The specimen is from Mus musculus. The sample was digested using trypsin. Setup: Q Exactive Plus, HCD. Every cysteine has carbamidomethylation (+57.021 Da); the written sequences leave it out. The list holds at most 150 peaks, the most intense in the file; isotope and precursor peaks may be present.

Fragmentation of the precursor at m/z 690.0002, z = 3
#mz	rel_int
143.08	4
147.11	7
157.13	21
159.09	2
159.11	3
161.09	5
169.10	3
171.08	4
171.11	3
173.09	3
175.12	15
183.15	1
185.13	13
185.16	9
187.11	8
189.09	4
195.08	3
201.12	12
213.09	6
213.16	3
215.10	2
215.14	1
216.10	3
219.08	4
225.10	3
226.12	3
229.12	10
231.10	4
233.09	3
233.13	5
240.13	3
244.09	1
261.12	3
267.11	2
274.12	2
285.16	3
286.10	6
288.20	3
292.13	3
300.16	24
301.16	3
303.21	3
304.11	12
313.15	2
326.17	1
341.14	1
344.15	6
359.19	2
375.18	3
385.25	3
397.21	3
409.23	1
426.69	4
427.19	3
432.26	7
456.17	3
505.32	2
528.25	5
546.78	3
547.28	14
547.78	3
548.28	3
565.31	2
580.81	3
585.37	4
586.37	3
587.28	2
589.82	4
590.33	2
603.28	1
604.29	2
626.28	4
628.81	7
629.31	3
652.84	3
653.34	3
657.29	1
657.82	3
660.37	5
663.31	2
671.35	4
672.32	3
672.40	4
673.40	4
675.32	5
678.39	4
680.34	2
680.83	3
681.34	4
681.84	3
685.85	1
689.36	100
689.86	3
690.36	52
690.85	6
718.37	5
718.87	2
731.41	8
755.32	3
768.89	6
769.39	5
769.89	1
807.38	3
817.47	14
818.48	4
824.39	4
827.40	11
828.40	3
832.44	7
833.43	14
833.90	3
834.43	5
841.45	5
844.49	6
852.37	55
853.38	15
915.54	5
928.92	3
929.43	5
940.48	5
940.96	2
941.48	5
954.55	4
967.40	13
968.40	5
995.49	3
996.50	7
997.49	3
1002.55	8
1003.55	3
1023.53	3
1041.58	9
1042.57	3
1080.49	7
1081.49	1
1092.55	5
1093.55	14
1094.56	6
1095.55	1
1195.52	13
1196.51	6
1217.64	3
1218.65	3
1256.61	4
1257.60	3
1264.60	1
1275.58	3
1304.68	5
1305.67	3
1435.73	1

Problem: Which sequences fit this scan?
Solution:
* TSDVETMSSQSALALDERK (prob. 99%)

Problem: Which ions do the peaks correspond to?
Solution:
147.11 → y1
161.09 → a2
171.08 → b2-H2O
189.09 → b2
286.10 → b3-H2O
303.21 → y2
304.11 → b3
432.26 → y3
547.28 → y4
548.28 → y4+i
652.84 → y12^2
653.34 → y12^2+i
660.37 → y5
718.37 → y13^2
718.87 → y13^2+i
731.41 → y6
768.89 → y14^2
769.39 → y14^2+i
769.89 → y14^2+2i
844.49 → y7
1002.55 → y9
1003.55 → y9+i
1217.64 → y11
1218.65 → y11+i
1304.68 → y12
1435.73 → y13

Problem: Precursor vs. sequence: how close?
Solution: The error is -0.1 ppm, given a calculated m/z of 690.0003.

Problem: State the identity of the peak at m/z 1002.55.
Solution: The signal at m/z 1002.55 corresponds to y9, namely the last 9 residues (SALALDERK), charge 1+.

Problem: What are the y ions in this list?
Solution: y1, y2, y3, y4, y5, y6, y7, y9, y11, y12, y13 and y14.

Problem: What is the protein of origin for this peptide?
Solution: Microtubule-associated protein 1B (Map1b, P14873), residues 1473 to 1491.